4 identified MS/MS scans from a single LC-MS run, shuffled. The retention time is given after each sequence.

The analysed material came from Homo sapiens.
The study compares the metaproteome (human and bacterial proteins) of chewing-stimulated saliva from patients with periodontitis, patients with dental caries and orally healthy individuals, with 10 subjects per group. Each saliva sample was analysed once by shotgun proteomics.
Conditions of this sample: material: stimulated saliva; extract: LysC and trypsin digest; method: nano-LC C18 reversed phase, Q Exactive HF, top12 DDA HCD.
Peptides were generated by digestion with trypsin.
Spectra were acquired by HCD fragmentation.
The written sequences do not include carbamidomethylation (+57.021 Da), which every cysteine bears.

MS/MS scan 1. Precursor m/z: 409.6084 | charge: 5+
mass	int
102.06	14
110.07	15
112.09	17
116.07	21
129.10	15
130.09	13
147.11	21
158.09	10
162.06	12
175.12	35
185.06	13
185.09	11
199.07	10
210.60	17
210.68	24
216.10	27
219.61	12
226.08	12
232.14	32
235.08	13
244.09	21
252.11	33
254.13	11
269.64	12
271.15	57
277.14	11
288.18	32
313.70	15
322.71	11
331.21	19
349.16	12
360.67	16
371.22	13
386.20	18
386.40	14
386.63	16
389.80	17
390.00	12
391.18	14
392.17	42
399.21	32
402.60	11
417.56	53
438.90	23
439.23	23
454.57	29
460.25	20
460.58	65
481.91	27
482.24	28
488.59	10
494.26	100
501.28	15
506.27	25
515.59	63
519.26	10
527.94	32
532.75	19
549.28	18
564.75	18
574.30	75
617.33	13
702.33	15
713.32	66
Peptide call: RNQTTEM[+15.9949]RPERQPQTR (99%)
Assignments:
* 102.06 = E immonium
* 112.09 = R-NH3 immonium
* 158.09 = y1-NH3
* 175.12 = y1
* 254.13 = b2-NH3
* 271.15 = b2
* 371.22 = a3
* 399.21 = b3
* 438.90 = y10+++
* 439.23 = y10+++ isotope
* 481.91 = y11+++
* 482.24 = b4-H2O
* 501.28 = y4
* 506.27 = y8++
* 515.59 = y12+++
* 549.28 = y13+++
* 713.32 = b6-NH3
Eluted at 15.9 min

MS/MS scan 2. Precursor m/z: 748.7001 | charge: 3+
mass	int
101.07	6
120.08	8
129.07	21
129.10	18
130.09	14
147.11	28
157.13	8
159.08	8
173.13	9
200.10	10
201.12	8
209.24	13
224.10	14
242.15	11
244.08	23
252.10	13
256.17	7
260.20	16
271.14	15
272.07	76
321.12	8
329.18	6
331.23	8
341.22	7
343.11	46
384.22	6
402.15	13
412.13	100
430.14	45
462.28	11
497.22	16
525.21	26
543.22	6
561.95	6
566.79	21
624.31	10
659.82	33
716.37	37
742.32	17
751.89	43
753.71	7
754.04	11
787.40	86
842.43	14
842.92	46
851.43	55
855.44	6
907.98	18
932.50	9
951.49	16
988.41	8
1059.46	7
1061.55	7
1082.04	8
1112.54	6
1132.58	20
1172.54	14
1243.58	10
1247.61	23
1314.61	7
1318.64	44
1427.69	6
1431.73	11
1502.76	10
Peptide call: [-17.0265]-QCASLQAAIADAEQRGEMALK (99%)
Assignments:
* 101.07 = Q immonium
* 129.10 = y1-H2O
* 130.09 = y1-NH3
* 147.11 = y1
* 159.08 = internal AS
* 173.13 = internal SL-CO
* 200.10 = internal QA
* 201.12 = internal SL
* 242.15 = internal LQ
* 244.08 = a2
* 256.17 = internal AAI
* 260.20 = y2
* 271.14 = internal QAA
* 272.07 = b2
* 329.18 = internal SLQ
* 331.23 = y3
* 343.11 = b3
* 384.22 = internal LQAA
* 402.15 = a4
* 412.13 = b4-H2O
* 430.14 = b4
* 462.28 = y4
* 525.21 = b5-H2O
* 543.22 = b5
* 566.79 = y10++
* 624.31 = y11++
* 659.82 = y12++
* 716.37 = y13++
* 742.32 = b7
* 751.89 = y14++
* 787.40 = y15++
* 842.43 = y16-H2O++
* 842.92 = y16-NH3++
* 851.43 = y16++
* 907.98 = y17++
* 932.50 = y8
* 951.49 = y18++
* 1061.55 = y9
* 1132.58 = y10
* 1247.61 = y11
* 1318.64 = y12
* 1431.73 = y13
* 1502.76 = y14
Eluted at 139.1 min

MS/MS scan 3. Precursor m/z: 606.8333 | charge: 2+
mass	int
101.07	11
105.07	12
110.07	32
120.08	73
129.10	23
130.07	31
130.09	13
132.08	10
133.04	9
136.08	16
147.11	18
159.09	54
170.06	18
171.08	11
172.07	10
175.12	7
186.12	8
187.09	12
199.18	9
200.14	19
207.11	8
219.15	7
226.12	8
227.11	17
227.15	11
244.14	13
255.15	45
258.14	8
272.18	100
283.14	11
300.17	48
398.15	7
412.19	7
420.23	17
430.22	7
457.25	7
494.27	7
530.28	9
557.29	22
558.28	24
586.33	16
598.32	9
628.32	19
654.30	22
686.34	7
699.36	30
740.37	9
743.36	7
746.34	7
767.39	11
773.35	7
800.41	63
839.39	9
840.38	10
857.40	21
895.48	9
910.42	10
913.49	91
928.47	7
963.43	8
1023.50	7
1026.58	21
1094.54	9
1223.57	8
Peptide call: WLLTAAHCLK (99%)
Assignments:
* 110.07 = H immonium
* 129.10 = y1-H2O
* 130.09 = y1-NH3
* 133.04 = C(cam) immonium
* 147.11 = y1
* 159.09 = W immonium
* 272.18 = a2
* 300.17 = b2
* 420.23 = y3
* 457.25 = y8++
* 557.29 = y4
* 598.32 = p-NH3++
* 628.32 = y5
* 699.36 = y6
* 800.41 = y7
* 895.48 = y8-H2O
* 913.49 = y8
* 1026.58 = y9
Eluted at 99.4 min

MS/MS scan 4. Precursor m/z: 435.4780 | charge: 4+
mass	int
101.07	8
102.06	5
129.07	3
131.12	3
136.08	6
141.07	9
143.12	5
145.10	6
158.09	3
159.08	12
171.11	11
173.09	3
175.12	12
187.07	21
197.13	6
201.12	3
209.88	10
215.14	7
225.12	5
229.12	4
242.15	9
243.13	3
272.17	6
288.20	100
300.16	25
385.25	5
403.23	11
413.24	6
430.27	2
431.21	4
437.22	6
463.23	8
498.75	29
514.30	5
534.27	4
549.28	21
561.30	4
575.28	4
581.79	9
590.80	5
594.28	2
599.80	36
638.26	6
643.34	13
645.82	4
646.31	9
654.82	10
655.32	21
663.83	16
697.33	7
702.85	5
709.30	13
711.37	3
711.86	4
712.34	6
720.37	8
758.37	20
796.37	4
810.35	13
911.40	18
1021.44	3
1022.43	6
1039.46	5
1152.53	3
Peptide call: LGELQTTAGRHGDDLR (99%)
Assignments:
* 101.07 = Q immonium
* 102.06 = E immonium
* 129.07 = internal AG
* 143.12 = a2
* 145.10 = internal TA-CO
* 158.09 = y1-NH3
* 159.08 = internal GE-CO
* 171.11 = b2
* 173.09 = internal TA
* 175.12 = y1
* 187.07 = internal GE
* 201.12 = internal DL-CO
* 215.14 = internal EL-CO
* 225.12 = internal EL-H2O
* 229.12 = internal DL
* 242.15 = internal LQ
* 243.13 = internal EL
* 288.20 = y2
* 300.16 = b3
* 385.25 = a4
* 403.23 = y3
* 413.24 = b4
* 463.23 = y8++
* 498.75 = y9++
* 549.28 = y10++
* 575.28 = y5
* 590.80 = y11-H2O++
* 599.80 = y11++
* 654.82 = y12-H2O++
* 655.32 = y12-NH3++
* 663.83 = y12++
* 711.37 = y13-H2O++
* 711.86 = y13-NH3++
* 712.34 = y6
* 720.37 = y13++
Eluted at 56.0 min